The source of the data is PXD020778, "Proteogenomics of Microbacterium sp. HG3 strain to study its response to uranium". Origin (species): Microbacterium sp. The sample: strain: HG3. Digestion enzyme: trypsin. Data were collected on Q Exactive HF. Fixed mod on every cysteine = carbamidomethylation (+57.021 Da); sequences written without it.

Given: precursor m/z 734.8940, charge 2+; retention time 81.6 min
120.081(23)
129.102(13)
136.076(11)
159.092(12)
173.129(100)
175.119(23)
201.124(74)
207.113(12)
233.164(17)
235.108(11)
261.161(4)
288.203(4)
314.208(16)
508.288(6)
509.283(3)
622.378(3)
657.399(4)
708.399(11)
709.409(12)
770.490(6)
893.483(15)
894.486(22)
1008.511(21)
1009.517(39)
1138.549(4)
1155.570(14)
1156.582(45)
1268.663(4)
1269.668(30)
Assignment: TVLFDGQSLGYLR [near certain, 99%]
PTMs: none | Monoisotopic mass: 1467.7722 Da | Bond coverage: 8 of 12 | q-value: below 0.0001
Fragment annotation: 173.129 [a_2], 201.124 [b_2], 120.081 [imm(F)], 175.119 [y_1], 1008.511 [y_9], 233.164 [internal LF-CO], 314.208 [b_3], 893.483 [y_8], 1155.570 [y_10], 136.076 [imm(Y)], 708.399 [y_6], 508.288 [y_4], 288.203 [y_2], 261.161 [internal LF], 1138.549 [y_10-NH3], 1268.663 [y_11]